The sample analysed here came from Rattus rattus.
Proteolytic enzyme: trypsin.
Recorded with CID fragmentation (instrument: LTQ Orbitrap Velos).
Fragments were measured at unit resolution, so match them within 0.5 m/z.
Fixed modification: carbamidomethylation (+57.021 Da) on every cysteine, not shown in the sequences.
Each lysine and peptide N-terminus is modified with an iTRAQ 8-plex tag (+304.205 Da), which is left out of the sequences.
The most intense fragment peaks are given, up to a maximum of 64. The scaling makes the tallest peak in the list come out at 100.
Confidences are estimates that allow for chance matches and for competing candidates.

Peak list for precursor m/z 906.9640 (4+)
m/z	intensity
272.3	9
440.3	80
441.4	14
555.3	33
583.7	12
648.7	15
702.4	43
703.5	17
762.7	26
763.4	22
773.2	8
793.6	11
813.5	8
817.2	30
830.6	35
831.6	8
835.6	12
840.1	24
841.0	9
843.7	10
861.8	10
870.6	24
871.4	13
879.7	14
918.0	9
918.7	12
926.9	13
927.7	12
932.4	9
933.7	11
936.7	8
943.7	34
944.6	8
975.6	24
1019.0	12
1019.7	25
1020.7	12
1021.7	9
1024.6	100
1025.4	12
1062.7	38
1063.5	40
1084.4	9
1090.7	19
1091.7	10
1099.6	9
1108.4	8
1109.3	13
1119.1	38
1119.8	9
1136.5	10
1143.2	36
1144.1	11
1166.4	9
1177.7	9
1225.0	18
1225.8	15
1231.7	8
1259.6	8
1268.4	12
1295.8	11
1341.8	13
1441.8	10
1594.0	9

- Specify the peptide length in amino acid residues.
  A total of 26 residues.

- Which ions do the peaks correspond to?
  - 272.3: y2
- 440.3: y4
- 441.4: y4 M+1
- 555.3: y5
- 702.4: y6
- 703.5: y6 M+1
- 813.5: y7-NH3
- 830.6: y7
- 831.6: y7 M+1
- 835.6: b5
- 861.8: b13-H2O++
- 870.6: b13++
- 926.9: b14++
- 943.7: y8 or y13++
- 1019.7: b7
- 1020.7: b7 M+1
- 1090.7: y9
- 1091.7: y9 M+1
- 1109.3: y16++
- 1143.2: b15++
- 1177.7: y10
- 1225.0: b16++
- 1268.4: b17++
- 1295.8: b9
- 1341.8: b18++

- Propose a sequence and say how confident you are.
  CGNQAAIM(ox)ELDDTLKYSFLQFDPAPR
ID confidence: 0.99

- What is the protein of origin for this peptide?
  Serine/threonine-protein phosphatase 2A catalytic subunit alpha isoform (Ppp2ca, P63331, Rattus norvegicus), residues 269 to 294 (shared; other genes: 2).

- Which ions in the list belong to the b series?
  b5, b7, b9, b13, b14, b15, b16, b17 and b18.